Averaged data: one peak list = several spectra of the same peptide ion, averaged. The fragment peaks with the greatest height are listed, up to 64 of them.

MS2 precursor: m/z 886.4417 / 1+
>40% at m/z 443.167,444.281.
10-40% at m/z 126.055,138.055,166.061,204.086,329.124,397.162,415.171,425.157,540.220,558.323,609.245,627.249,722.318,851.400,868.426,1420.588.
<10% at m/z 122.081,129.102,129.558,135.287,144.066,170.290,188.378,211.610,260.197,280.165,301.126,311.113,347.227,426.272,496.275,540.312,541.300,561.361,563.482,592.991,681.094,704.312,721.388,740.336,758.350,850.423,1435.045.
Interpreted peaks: 260.197 -> y(2); 347.227 -> y(3); 444.281 -> y(4); 558.323 -> y(5); 721.388 -> y(6); 329.124 -> b(2); 443.167 -> b(3); 540.220 -> b(4); 627.249 -> b(5); 740.336 -> b(6); 129.102 -> y(1)-H2O; 426.272 -> y(4)-H2O; 540.312 -> y(5)-H2O; 541.300 -> y(5)-NH3; 609.245 -> b(5)-H2O; 722.318 -> b(6)-H2O; 301.126 -> a(2); 415.171 -> a(3); 868.426 -> parent-H2O
Possible sequences:
- H[Formyl]YNPSLK: 99%
Elemental formula: C40H59N11O12; Explained intensity: 69%; Residues whose order the peaks leave open: none

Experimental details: Fragmentation type: HCD.